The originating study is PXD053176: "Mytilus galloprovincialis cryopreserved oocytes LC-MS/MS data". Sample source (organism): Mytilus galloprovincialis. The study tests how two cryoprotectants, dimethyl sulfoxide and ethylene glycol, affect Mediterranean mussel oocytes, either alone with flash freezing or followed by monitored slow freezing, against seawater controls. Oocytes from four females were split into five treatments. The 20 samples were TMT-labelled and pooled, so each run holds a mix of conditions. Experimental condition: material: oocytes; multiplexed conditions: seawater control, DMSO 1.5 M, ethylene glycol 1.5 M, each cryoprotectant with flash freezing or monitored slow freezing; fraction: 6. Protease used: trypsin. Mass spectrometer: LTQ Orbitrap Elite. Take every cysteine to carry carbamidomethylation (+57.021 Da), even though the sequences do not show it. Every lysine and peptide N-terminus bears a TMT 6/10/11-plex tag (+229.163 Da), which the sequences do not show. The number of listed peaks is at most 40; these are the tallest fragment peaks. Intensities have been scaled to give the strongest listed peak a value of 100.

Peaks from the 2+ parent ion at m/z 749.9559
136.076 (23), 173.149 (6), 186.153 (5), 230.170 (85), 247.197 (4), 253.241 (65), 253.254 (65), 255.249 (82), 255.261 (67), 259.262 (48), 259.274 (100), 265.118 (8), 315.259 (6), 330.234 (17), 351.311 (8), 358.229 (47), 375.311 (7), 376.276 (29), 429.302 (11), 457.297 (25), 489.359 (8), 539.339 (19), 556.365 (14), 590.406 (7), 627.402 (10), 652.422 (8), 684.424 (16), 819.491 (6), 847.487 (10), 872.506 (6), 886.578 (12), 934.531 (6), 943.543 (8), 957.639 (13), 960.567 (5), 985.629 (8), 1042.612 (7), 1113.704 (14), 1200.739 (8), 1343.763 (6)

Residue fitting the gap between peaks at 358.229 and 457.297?
The residue mass of valine (V) is 99.068, which matches the gap of 99.068.

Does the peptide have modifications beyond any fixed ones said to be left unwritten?
No, there is none to report.

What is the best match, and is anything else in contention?
QVVAGYIYK [0.99]

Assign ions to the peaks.
y1 = 376.276; y2 = 539.339; y3 = 652.422; y5 = 872.506; y6 = 943.543; y7 = 1042.612; b1 = 358.229; b2 = 457.297; b3 = 556.365; b4 = 627.402; b5 = 684.424; b6 = 847.487; b7 = 960.567; a1 = 330.234; a2 = 429.302; a6 = 819.491; Imm-Y = 136.076; tag ion = 230.170

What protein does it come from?
Cystatin domain-containing protein (MGAL_10B014827, A0A8B6GXU9), residues 64 to 72.

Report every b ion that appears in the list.
b1, b2, b3, b4, b5, b6 and b7.